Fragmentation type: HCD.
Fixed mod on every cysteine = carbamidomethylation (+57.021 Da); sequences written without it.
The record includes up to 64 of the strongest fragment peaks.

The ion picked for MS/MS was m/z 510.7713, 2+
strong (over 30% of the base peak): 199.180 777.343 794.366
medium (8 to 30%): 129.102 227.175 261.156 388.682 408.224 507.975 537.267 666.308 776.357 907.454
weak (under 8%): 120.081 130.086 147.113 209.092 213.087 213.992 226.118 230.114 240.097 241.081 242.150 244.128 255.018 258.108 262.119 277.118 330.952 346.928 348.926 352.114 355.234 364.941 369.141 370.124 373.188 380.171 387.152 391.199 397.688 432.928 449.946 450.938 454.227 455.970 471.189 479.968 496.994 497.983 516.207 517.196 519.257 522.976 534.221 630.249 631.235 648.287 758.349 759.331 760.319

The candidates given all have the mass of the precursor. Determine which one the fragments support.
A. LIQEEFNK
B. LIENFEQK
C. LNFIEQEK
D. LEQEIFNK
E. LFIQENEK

A
Matching the b and y ions to the spectrum gives 11 for A, 6 for B, 3 for C, 5 for D and 4 for E.

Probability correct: 99%
Assigned peaks:
147.113 → y1
261.156 → y2
408.224 → y3
537.267 → y4
666.308 → y5
794.366 → y6
397.688 → y6(2+)
907.454 → y7
454.227 → y7(2+)
227.175 → b2
355.234 → b3
129.102 → y1-H2O
130.086 → y1-NH3
244.128 → y2-NH3
391.199 → y3-NH3
519.257 → y4-H2O
776.357 → y6-H2O
777.343 → y6-NH3
388.682 → y6-H2O(2+)
199.180 → a2
230.114 → internal QE-CO
240.097 → internal QE-H2O
242.150 → internal IQ
258.108 → internal QE
262.119 → internal FN
277.118 → internal EF
369.141 → internal QEE-H2O
387.152 → internal QEE
534.221 → internal QEEF
120.081 → immonium F